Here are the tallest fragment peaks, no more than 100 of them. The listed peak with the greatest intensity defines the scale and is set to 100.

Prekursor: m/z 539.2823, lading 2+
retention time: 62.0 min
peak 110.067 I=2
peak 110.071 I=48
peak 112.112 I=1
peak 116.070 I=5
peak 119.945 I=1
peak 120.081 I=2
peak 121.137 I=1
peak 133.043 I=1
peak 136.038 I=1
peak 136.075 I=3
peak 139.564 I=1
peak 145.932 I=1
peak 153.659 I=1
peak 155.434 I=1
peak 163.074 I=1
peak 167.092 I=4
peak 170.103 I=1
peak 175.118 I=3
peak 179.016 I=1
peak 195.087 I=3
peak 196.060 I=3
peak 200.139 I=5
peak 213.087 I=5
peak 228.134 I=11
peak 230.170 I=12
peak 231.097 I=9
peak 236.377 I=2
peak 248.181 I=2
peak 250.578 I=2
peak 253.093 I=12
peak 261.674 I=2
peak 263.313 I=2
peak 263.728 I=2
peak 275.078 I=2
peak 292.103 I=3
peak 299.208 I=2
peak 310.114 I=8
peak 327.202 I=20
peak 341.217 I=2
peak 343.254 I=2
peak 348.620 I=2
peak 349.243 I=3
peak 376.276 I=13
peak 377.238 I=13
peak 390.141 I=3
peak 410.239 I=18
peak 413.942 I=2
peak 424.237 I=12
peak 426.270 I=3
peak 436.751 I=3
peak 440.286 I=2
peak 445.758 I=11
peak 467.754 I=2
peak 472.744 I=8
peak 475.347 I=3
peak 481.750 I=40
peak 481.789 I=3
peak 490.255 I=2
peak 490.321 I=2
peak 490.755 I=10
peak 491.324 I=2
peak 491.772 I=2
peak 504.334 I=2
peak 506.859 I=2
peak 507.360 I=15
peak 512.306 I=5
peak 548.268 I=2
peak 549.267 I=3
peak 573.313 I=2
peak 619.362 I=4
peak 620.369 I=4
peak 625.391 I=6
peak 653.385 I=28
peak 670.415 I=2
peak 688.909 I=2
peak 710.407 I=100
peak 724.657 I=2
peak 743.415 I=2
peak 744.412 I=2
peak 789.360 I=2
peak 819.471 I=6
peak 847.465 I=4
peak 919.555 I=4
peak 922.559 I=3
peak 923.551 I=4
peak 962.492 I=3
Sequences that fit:
1. [TMT6plex]-FYIGHDP (prob. 0.95)
Precursor mass error: +0.6 ppm
Share of listed intensity explained: 61%
Bond coverage: 5 of 6
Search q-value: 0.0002
Protein match: NADH dehydrogenase [ubiquinone] 1 alpha subcomplex subunit 6 (NDUFA6, A0ABI7ZHZ0)
Taxon: Felis catus
Fragment ions: immonium H at 110.07, y1 at 116.07, immonium F at 120.08, immonium Y at 136.08, int(GH-CO) at 167.09, int(GH) at 195.09, y2-H2O at 213.09, whole tag at 230.17, y2 at 231.10, int(HD) at 253.09, int(GHD) at 310.11, a1 at 349.24, b1 at 377.24, b5++ at 424.24, b6-H2O++ at 472.74, b6++ at 481.75, a2 at 512.31, a3 at 625.39, b3 at 653.39, b4 at 710.41, a5 at 819.47, b5 at 847.47, b6 at 962.49

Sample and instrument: Sample: Felis catus. Experimental condition: material: kidney medulla. Cleaved with trypsin. MS used: Orbitrap Fusion Lumos.